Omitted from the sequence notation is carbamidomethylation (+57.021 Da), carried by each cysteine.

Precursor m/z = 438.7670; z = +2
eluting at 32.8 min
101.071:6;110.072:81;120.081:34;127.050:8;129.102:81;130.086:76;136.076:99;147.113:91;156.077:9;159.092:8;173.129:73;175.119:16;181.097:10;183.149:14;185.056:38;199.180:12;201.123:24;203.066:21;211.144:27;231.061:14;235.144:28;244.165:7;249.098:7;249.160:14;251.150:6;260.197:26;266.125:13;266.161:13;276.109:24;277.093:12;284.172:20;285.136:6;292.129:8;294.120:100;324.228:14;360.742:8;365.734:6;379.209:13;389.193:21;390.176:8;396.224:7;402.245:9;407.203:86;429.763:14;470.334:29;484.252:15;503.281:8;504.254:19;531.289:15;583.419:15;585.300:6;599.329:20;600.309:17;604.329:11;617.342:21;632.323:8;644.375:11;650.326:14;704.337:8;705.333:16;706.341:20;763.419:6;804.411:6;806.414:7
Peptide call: [+27.9949]-QHLPLIK
Conf.: strong
Alternative assignments: none found
Modified residues: formylation on the N-terminus
Calculated mass: 875.5229 Da
Precursor mass error: -3.9 ppm
Matched intensity: 57%
Bond coverage: 6 of 6
Neutral mass: 875.519 Da
Residues whose order the peaks leave open: none
Ion assignments:
- 147.113: y1
- 260.197: y2
- 470.334: y4
- 583.419: y5
- 360.742: y6++
- 294.120: b2
- 407.203: b3
- 504.254: b4
- 617.342: b5
- 129.102: y1-H2O
- 130.086: y1-NH3
- 276.109: b2-H2O
- 277.093: b2-NH3
- 389.193: b3-H2O
- 390.176: b3-NH3
- 599.329: b5-H2O
- 600.309: b5-NH3
- 266.125: a2
- 379.209: a3
- 429.763: precursor-H2O++
- 183.149: int. LP-CO
- 211.144: int. LP
- 251.150: int. HL
- 324.228: int. LPL
- 101.071: imm. Q
- 110.072: imm. H

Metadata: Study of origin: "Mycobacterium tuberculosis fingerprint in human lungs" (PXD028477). The study covers Homo sapiens and Mycobacterium tuberculosis H37Rv. Proteolysis: trypsin. The data come from Q Exactive HF-X.